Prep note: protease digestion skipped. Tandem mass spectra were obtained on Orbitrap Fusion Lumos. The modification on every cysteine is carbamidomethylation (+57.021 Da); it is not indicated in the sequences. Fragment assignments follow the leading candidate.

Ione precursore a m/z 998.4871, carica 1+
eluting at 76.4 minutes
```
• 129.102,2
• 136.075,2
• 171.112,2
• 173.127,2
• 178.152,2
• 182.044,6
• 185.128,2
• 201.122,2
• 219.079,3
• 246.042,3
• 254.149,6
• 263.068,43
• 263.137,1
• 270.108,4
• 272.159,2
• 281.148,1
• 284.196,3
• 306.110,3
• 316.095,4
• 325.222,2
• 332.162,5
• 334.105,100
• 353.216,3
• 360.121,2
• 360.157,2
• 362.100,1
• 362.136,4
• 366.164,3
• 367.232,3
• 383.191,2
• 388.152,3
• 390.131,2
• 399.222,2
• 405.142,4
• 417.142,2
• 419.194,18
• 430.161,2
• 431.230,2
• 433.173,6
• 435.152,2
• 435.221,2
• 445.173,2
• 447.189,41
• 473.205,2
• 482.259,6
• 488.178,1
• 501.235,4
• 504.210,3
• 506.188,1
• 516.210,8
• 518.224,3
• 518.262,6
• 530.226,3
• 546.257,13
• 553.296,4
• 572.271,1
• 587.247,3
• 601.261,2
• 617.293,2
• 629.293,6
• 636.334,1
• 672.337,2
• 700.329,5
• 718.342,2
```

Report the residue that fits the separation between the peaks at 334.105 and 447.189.
The gap is 113.084, which matches leucine or isoleucine (L/I), residue mass 113.084.

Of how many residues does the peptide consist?
9 residues long.

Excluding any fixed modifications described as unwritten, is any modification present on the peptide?
Yes, this peptide has oxidation on M2.

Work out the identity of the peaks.
y2: 281.148
b2: 263.068
b3: 334.105
b4: 447.189
b5: 546.257
b6: 617.293
b7: 718.342
y2-H2O: 263.137
y4-H2O: 435.221
b3-CH4SO: 270.108
b4-CH4SO: 383.191
b5-CH4SO: 482.259
b6-CH4SO: 553.296
b7-H2O: 700.329
a3: 306.110
a4: 419.194
a5: 518.262
int VA: 171.112
int TV-CO: 173.127
int AL: 185.128
int TV: 201.122
int M(ox)A: 219.079
int VAT-H2O: 254.149
int VAT: 272.159
int ALV: 284.196
int M(ox)AL: 332.162
int M(ox)ALV: 431.230
imm(Y): 136.075

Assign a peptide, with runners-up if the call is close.
DM(ox)ALVATVY (prob. 0.99)

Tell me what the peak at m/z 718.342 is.
m/z 718.342: b7, the first 7 residues (DMALVAT), charge 1+.

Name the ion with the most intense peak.
At m/z 334.105: b3, corresponding to the first 3 residues (DMA), charge 1+.

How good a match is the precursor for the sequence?
The computed m/z is 998.4863; the error is therefore +0.8 ppm.